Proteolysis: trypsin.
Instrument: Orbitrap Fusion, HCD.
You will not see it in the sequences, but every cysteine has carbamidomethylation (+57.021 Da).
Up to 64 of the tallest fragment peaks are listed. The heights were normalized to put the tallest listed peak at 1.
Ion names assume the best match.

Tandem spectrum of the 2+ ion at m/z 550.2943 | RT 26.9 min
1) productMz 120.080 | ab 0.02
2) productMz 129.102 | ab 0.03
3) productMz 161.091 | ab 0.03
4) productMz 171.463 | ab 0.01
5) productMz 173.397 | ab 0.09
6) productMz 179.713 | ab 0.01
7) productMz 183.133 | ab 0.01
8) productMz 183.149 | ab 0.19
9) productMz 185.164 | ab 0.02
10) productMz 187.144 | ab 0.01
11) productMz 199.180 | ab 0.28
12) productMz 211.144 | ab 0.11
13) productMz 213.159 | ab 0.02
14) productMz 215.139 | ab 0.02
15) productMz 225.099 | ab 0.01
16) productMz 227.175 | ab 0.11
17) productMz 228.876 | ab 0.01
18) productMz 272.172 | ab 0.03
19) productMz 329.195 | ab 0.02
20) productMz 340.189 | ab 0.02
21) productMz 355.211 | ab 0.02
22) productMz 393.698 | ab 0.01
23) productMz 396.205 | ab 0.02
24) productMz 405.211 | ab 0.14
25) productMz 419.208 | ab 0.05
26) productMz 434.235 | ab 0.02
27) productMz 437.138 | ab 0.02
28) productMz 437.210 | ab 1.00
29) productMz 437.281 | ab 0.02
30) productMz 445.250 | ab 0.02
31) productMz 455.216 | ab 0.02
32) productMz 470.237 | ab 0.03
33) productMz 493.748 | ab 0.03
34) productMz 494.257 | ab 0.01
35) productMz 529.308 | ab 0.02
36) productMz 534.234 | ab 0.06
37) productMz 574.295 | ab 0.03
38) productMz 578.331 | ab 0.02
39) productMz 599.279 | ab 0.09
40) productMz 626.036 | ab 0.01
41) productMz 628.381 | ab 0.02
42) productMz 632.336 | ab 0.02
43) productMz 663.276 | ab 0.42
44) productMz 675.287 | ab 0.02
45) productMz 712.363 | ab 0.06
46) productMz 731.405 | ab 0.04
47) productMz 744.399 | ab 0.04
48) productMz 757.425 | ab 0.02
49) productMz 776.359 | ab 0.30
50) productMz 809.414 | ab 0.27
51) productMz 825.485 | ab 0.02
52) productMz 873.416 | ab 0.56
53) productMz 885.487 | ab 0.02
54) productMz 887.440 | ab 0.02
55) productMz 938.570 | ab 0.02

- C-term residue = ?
  R, that is, arginine.

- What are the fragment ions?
  272.172 = y2; 419.208 = y3; 534.234 = y4; 663.276 = y5; 776.359 = y6; 873.416 = y7; 437.210 = y7 2+; 493.748 = y8 2+; 227.175 = b2; 355.211 = y3-CH4SO; 470.237 = y4-CH4SO; 599.279 = y5-CH4SO; 712.363 = y6-CH4SO; 809.414 = y7-CH4SO; 405.211 = y7-CH4SO 2+; 199.180 = a2; 183.149 = int(LP-CO); 211.144 = int(LP); 340.189 = int(PLE); 455.216 = int(PLED)

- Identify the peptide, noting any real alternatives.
  ILPLEDM[+15.9949]PR, probability 99%

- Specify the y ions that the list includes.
  y2, y3, y4, y5, y6, y7 and y8.

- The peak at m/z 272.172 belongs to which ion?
  The signal at m/z 272.172 is annotated y2: the last 2 residues (PR), charge 1+.

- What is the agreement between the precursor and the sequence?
  The calculated m/z equals 550.2944; accordingly, the error equals -0.3 ppm.